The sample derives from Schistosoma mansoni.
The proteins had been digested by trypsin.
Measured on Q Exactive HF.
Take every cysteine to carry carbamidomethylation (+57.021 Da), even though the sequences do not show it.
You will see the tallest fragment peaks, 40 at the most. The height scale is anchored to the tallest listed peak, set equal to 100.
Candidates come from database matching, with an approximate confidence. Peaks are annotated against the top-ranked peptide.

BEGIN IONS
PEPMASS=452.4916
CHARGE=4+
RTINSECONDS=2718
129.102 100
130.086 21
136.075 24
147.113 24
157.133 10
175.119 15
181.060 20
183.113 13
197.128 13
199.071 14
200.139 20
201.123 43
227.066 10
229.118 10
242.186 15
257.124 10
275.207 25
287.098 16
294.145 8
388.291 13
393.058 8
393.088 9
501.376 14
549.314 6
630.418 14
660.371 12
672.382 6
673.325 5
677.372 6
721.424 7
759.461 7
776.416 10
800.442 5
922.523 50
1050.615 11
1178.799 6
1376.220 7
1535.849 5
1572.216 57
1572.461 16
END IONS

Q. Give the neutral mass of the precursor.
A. Take the m/z, subtract 1.00728, multiply what remains by 4, and you get 1805.937 Da.

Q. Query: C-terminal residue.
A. K (lysine).

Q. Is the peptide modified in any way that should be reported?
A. No, nothing to report.

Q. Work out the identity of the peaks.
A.
| m/z | ion |
|---|---|
| 129.10 | y1-H2O |
| 130.09 | y1-NH3 |
| 136.08 | immonium Y |
| 147.11 | y1 |
| 227.07 | b2-H2O |
| 275.21 | y2 |
| 287.10 | internal DGN |
| 388.29 | y3 |
| 501.38 | y4 |
| 630.42 | y5 |
| 759.46 | y6 |
| 922.52 | y7 |
| 1050.62 | y8 |

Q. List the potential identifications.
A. EDLDGNIKYEELIKK
Chance of being right: 0.99

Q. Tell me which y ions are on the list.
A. y1, y2, y3, y4, y5, y6, y7 and y8.

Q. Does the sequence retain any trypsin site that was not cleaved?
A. Missed after K8 and K14; count 2.